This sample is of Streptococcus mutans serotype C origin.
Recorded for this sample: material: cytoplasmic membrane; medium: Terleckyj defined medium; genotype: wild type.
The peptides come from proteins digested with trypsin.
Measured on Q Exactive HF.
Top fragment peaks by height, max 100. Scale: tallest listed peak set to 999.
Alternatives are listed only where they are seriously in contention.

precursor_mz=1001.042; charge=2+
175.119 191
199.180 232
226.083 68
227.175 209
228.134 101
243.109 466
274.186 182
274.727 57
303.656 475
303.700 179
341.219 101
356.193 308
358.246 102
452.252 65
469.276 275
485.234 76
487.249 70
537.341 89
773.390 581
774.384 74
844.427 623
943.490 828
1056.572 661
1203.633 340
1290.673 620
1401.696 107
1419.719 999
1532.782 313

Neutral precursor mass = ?
The value is 2000.069 Da, the product of (m/z − 1.00728) and 2.

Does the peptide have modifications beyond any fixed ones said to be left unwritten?
No, none to report.

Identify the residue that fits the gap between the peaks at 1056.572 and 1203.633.
gap=147.061; residue=phenylalanine (F); residue mass=147.068

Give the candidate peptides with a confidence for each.
* ILNQIESFIVAGNLANER, 99%

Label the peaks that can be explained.
y1 +R	175.12
y7	773.39
y8 +A	844.43
y9 +V	943.49
y10 +I	1056.57
y11 +F	1203.63
y12 +S	1290.67
y13 +E	1419.72
y14 +I	1532.78
b2 +IL	227.18
b3 +N	341.22
b4 +Q	469.28
y13-H2O	1401.70
b4-NH3	452.25
a2	199.18
int. LN	228.13
int. NQ	243.11
int. LNQ	356.19
int. NQIE	485.23

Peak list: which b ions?
b2, b3 and b4.